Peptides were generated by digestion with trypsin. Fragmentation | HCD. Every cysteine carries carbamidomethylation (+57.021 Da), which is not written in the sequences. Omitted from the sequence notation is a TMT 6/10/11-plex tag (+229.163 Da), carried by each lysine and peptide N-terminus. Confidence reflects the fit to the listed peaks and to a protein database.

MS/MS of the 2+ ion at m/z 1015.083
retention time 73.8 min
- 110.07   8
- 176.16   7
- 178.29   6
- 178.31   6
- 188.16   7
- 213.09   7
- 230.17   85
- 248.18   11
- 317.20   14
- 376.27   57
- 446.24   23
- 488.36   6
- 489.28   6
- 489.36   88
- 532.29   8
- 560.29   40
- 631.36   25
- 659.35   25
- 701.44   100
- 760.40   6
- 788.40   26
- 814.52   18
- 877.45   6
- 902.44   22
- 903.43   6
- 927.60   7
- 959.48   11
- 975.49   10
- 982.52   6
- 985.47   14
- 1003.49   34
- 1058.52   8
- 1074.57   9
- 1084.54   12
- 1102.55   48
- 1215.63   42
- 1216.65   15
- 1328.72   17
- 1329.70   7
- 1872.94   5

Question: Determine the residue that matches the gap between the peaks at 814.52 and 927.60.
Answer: Gap 113.08: leucine or isoleucine (L/I), residue mass 113.08.

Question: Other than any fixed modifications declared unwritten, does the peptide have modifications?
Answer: None to report.

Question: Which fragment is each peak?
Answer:
  213.09 internal PD
  230.17 intact tag
  317.20 b1
  376.27 y1
  446.24 b2
  489.36 y2
  532.29 a3
  560.29 b3
  631.36 a4
  659.35 b4
  701.44 y4
  760.40 a5
  788.40 b5
  814.52 y5
  902.44 b6
  927.60 y6
  975.49 a7
  985.47 b7-H2O
  1003.49 b7
  1074.57 a8
  1084.54 b8-H2O
  1102.55 b8
  1215.63 b9
  1328.72 b10

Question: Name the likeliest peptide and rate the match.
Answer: SENVENTVIIPDIK (confidence 0.99)

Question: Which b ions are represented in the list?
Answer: b1, b2, b3, b4, b5, b6, b7, b8, b9 and b10.

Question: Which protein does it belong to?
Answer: E3 ubiquitin-protein ligase MYCBP2 (Mycbp2, Q7TPH6, Mus musculus), residues 127 to 140.

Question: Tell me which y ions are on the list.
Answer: y1, y2, y4, y5 and y6.

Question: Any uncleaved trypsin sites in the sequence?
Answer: No missed sites.